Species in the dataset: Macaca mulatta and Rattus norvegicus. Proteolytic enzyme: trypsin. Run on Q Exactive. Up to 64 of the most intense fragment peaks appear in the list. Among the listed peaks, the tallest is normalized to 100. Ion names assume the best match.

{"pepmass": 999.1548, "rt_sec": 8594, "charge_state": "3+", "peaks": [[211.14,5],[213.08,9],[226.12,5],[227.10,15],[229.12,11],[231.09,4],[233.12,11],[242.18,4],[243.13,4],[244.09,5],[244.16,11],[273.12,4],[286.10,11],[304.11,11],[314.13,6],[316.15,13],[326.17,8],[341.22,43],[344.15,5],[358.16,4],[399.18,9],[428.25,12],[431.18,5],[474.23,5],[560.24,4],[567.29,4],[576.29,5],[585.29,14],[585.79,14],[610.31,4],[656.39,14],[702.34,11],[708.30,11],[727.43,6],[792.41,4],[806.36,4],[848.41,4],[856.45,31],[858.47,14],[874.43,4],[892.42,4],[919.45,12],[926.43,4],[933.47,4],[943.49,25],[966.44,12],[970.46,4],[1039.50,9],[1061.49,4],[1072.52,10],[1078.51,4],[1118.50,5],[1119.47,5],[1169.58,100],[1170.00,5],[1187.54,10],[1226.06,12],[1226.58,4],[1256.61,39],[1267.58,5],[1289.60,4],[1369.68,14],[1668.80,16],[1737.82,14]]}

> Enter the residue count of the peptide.
Residues: 28.

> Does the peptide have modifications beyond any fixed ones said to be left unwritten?
Yes: phosphorylation on S12.

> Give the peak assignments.
227.10 is internal PE, 229.12 is internal EV, 242.18 is internal LK, 244.16 is y2+, 273.12 is internal SGQ, 314.13 is internal SPE, 316.15 is internal SDL, 341.22 is y3+, 344.15 is b4+, 428.25 is y4+, 431.18 is b5+, 560.24 is b6-H2O+, 576.29 is y11-H2O++, 585.29 is y11++, 585.79 is y11++ 13C, 806.36 is b8+, 856.45 is y8+, 919.45 is b9+, 933.47 is y18-H3PO4++, 943.49 is y9+, 1061.49 is b20-H2O++, 1072.52 is y10+, 1169.58 is y11+, 1256.61 is y12+, 1369.68 is y13+, 1668.80 is y16+, 1737.82 is y17-H3PO4+

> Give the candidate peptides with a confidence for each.
ASGQSFEVILKS(+79.97)PSDLSPESPMLSSPPK (95%)

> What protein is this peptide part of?
Stathmin (STMN3, F6V0C3, Macaca mulatta), residues 53 to 80; it is shared, with other genes numbering 1.